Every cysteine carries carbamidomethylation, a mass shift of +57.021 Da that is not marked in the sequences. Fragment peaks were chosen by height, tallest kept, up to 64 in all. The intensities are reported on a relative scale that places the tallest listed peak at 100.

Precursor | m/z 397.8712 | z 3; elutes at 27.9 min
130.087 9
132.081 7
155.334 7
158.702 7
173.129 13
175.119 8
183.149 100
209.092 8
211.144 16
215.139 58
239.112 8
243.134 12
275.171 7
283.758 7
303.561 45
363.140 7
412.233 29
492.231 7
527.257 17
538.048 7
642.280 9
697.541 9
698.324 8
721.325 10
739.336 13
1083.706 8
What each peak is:
* 275.171 = y2
* 412.233 = y3
* 527.257 = y4
* 642.280 = y5
* 739.336 = y6
* 243.134 = b2
* 130.087 = y1-NH3
* 721.325 = y6-H2O
* 215.139 = a2
Candidate: IEPIPDN[+0.9840]HQK
Est. probability: 99%
Elemental formula: C52H82N14O18 | Calculated mass: 1190.5932 Da | Error: -1.2 ppm | Explained intensity: 38% | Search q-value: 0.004 | Protein match: Immunoglobulin gamma 1 heavy chain constant region (IGHC1, Q95M34) | Organism: Equus caballus

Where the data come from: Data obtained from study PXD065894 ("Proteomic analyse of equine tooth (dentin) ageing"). Sample origin: Equus caballus. Sample details: material: dentin. Peptides were generated by digestion with trypsin. The data come from Q Exactive HF.